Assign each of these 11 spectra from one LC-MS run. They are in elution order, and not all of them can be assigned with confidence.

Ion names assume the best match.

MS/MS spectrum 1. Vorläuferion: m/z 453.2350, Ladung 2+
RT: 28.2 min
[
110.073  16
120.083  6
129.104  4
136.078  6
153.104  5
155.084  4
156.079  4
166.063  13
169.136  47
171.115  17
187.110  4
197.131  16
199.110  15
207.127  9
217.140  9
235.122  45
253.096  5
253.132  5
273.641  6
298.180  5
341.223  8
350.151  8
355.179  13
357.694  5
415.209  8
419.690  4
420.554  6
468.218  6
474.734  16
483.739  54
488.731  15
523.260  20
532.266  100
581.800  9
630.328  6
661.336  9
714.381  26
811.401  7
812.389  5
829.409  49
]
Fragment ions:
a2 217.14
y7 661.34
Candidate: MITAAGADR
Confidence in the match: uncertain

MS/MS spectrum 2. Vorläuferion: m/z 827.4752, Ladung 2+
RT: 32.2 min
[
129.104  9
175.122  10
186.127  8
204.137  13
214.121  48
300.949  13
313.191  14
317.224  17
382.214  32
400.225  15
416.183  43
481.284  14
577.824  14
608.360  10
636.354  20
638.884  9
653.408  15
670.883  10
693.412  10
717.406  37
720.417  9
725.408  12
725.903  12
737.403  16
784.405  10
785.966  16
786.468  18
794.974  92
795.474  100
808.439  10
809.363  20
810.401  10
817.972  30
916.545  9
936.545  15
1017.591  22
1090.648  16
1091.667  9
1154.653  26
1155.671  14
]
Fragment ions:
y1-H2O 129.10
a2 186.13
y2 204.14
b2 214.12
b3 313.19
y3 317.22
b4-H2O 382.21
b4 400.23
b5-H2O 481.28
y11++ 577.82
a6 608.36
b6 636.35
y13-CH4SO++ 638.88
y7-CH4SO 653.41
y13++ 670.88
y7 717.41
y14++ 720.42
b14++ 725.41
b7 737.40
p-CH4SO++ 794.97
p-CH4SO++ M+1 795.47
b8 808.44
p-H2O++ 817.97
y9 916.55
b9 936.55
y10 1017.59
y11-CH4SO 1090.65
y11 1154.65
Candidate: VNVSVHTAKPGM(ox)VIGK at M+1
Confidence in the match: favoured
Alternatives: VNVSVHTAKP(ox)GMVIGK at M+1 (outside chance)
The site of the modification is ambiguous.

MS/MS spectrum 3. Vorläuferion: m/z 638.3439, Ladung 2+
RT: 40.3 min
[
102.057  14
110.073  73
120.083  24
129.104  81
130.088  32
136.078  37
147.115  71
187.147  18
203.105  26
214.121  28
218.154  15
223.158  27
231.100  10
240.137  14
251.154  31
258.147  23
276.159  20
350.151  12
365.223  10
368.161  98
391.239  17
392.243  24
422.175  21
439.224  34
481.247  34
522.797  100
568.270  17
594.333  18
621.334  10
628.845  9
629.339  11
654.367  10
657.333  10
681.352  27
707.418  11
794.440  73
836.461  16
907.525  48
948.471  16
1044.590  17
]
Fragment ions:
E immonium 102.06
H immonium 110.07
y1-H2O 129.10
y1-NH3 130.09
Y immonium 136.08
y1 147.12
a2 203.11
internal HI-CO 223.16
b2 231.10
internal HI 251.15
y2-H2O 258.15
y2 276.16
b3-H2O 350.15
b3 368.16
y3 439.22
b4 481.25
y8++ 522.80
y4 568.27
b5 594.33
y5 681.35
b6 707.42
y6 794.44
b7 836.46
y7 907.53
y8 1044.59
Candidate: TEHILLEYEK at M+1
Confidence in the match: secure
Formula: C58H91N13O19 | Monoisotopic mass: 1273.6554 Da | Backbone bonds with an ion: 8 of 9 | Residues whose order the peaks leave open: T1-E2

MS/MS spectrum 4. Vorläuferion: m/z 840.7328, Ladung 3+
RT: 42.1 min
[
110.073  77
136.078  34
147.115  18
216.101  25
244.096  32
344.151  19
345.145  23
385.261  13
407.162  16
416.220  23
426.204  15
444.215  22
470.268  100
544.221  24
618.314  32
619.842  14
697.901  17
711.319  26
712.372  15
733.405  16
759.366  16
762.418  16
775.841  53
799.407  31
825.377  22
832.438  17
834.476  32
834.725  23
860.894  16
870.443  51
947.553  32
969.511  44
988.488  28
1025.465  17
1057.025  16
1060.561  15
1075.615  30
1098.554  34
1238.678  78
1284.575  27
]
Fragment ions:
H immonium 110.07
Y immonium 136.08
y1 147.12
a2 216.10
b2 244.10
b5-H2O++ 345.15
b3 407.16
y4 470.27
b4 544.22
y12++ 618.31
b11++ 711.32
y7 712.37
y20+++ 759.37
b12++ 775.84
y8 799.41
b13++ 825.38
p-NH3+++ 834.73
b14++ 860.89
y9 870.44
y10 969.51
y18++ 988.49
b18++ 1025.47
y19++ 1057.03
y11 1098.55
b10 1284.58
Candidate: NEYHYEATYLHEVASGANPPEK at M+1
Confidence in the match: secure
Formula: C112H159N29O38 | Monoisotopic mass: 2518.1401 Da | Backbone bonds with an ion: 11 of 21 | Residues whose order the peaks leave open: N1-E2, Y5-L10, G16-N18, P19-E21

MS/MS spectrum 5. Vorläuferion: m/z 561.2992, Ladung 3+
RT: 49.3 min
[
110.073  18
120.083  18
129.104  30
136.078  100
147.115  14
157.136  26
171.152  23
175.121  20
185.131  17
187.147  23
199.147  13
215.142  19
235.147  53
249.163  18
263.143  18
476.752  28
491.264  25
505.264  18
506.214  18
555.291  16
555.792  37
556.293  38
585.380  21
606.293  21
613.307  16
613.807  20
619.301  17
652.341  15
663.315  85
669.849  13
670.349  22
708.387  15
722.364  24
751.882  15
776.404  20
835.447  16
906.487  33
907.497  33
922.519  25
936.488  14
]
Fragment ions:
Y immonium 136.08
y1 175.12
y5 491.26
p-H2O+++ 555.29
y6 606.29
y7 663.32
b6 722.36
y8 776.40
b7 835.45
b8 906.49
b8 M+1 907.50
Candidate: KYGIEMIAIGN(deam)GTASR
Confidence in the match: probable
Formula: C72H120N20O24S | Monoisotopic mass: 1680.8505 Da | Backbone bonds with an ion: 7 of 15 | Residues whose order the peaks leave open: K1-M6, G12-S15

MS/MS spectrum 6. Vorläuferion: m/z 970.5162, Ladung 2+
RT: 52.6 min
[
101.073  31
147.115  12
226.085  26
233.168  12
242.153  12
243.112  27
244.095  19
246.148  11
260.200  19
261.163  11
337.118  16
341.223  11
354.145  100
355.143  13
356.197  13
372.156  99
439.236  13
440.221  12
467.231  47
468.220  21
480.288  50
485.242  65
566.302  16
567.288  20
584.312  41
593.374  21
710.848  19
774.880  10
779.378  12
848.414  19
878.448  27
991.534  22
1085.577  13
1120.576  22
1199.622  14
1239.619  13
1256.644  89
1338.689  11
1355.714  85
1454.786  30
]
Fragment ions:
Q immonium 101.07
y1 147.12
b2-H2O 226.09
internal QL 242.15
internal NQ 243.11
b2 244.10
y2 260.20
internal QLV 341.22
b3-H2O 354.15
internal NQL 356.20
b3 372.16
b4-H2O 467.23
b4-NH3 468.22
y4 480.29
b4 485.24
b5-H2O 566.30
b5-NH3 567.29
b5 584.31
y5 593.37
y9 1085.58
y10 1199.62
y11-NH3 1239.62
y11 1256.64
y12-NH3 1338.69
y12 1355.71
y13 1454.79
Candidate: ENQLVVGNTNNYIGYLK at M+1
Confidence in the match: secure
Formula: C86H135N23O28 | Monoisotopic mass: 1937.9847 Da | Backbone bonds with an ion: 11 of 16 | Residues whose order the peaks leave open: E1-N2, T9-Y12, G14-Y15

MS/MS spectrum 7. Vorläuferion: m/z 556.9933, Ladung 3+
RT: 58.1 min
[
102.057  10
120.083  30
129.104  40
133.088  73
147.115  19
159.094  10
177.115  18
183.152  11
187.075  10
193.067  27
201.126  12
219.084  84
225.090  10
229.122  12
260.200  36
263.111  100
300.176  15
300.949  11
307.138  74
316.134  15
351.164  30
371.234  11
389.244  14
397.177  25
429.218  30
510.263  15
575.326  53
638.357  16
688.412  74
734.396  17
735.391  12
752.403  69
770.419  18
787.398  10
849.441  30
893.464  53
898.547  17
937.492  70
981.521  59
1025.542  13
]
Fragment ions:
a1 102.06
y1-H2O 129.10
y1 147.12
W immonium 159.09
b2 187.08
y2 260.20
y3-H2O 371.23
y3 389.24
b4-H2O 397.18
internal IWE 429.22
b5-H2O 510.26
y4 575.33
b6-H2O 638.36
y5 688.41
b7-H2O 752.40
b7 770.42
y7 898.55
Candidate: EGLDLKNPLIWEIK at M+1
Confidence in the match: probable
Formula: C78H126N18O22 | Monoisotopic mass: 1666.9294 Da | Backbone bonds with an ion: 7 of 13 | Residues whose order the peaks leave open: E1-G2, L3-N7, P8-L9

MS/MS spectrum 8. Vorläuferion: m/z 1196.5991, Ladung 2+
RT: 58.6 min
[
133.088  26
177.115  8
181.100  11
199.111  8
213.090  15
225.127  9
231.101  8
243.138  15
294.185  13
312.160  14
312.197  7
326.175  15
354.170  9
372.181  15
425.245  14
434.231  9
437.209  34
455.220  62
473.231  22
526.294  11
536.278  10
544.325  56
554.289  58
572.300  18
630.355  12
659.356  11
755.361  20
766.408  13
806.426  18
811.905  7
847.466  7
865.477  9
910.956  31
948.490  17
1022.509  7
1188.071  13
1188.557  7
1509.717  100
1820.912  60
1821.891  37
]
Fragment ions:
internal PT-H2O 181.10
internal PT 199.11
internal ET-H2O 213.09
b2-H2O 225.13
internal ET 231.10
b2 243.14
internal PTI-H2O 294.19
internal PTI 312.20
b3-H2O 354.17
b3 372.18
b4-H2O 455.22
b4 473.23
y6 544.33
b5-H2O 554.29
b5 572.30
y7 659.36
y14++ 755.36
y8 806.43
y15++ 811.91
b8-H2O 865.48
y17++ 910.96
y10 1022.51
y14 1509.72
y17 1820.91
Candidate: ELETVPTIPENFTDFN(deam)GGAAIR
Confidence in the match: probable
Formula: C106H162N26O37 | Monoisotopic mass: 2391.1594 Da | Backbone bonds with an ion: 10 of 21 | Residues whose order the peaks leave open: E1-L2, P6-T7, P9-F12, T13-D14, G17-R22

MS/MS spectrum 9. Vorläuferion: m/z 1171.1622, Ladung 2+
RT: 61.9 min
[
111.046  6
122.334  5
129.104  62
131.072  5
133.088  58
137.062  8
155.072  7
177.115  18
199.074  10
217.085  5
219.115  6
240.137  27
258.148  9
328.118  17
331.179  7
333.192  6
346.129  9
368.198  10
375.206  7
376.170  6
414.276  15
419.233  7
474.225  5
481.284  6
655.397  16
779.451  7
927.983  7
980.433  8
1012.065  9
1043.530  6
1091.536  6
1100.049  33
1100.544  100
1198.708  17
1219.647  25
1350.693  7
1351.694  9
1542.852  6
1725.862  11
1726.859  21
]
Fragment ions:
b2 219.12
y7 655.40
y20++ 1012.07
y12 1198.71
y15 1542.85
Candidate: AFVPGNVITNEPGIYLPGIGGVR at M+1
Confidence in the match: uncertain

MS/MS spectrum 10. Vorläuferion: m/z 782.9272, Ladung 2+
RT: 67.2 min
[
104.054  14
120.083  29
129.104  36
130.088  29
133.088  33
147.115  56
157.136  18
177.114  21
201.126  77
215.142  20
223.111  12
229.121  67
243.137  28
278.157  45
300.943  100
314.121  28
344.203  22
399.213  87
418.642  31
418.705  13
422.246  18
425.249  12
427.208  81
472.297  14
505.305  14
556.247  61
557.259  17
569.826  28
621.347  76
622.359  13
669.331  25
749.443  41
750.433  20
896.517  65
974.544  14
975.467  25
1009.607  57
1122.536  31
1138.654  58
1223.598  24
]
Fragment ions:
M immonium 104.05
F immonium 120.08
y1-H2O 129.10
y1-NH3 130.09
y1 147.12
internal IE-CO 215.14
internal IE 243.14
y2 278.16
b3 314.12
internal PFV 344.20
a4 399.21
b4 427.21
internal KPFV 472.30
y8++ 505.31
b5 556.25
y9++ 569.83
y5 621.35
b6 669.33
y6 749.44
y7 896.52
y8 1009.61
y9 1138.65
Candidate: (pyro)-EMAIELFKPFVMK
Confidence in the match: favoured

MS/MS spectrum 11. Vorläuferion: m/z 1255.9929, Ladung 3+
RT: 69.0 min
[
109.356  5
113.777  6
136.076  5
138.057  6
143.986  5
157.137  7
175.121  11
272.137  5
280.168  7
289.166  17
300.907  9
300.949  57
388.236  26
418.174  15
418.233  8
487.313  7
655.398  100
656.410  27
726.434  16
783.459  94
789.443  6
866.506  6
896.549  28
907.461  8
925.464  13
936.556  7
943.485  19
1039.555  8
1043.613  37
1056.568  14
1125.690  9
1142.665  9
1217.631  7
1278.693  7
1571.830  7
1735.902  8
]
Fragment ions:
Y immonium 136.08
a2 157.14
y1 175.12
y2-NH3 272.14
y2 289.17
y3 388.24
y6 655.40
y7 726.43
y8 783.46
y9 896.55
b9 943.49
b10-NH3 1039.56
y10 1043.61
b10 1056.57
y15 1571.83
Candidate: AILNDESSILPLSVYLDGEYGQEDVFIGAPAVVNR at M+2
Confidence in the match: probable
Formula: C169H263N41O56 | Monoisotopic mass: 3762.8992 Da | Backbone bonds with an ion: 11 of 34 | Residues whose order the peaks leave open: A1-I9, P11-Y20, G21-V25, P30-V32

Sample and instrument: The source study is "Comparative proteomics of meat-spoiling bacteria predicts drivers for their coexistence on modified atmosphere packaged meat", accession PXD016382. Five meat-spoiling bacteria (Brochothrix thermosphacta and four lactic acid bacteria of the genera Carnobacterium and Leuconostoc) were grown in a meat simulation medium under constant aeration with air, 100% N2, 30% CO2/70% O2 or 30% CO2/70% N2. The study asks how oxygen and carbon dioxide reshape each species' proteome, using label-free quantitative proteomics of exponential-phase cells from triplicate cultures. Experimental condition: material: bacterial cells; medium: meat simulation medium; time: exponential growth phase. Protease: trypsin. MS instrument: Q Exactive HF-X | fragmentation: HCD.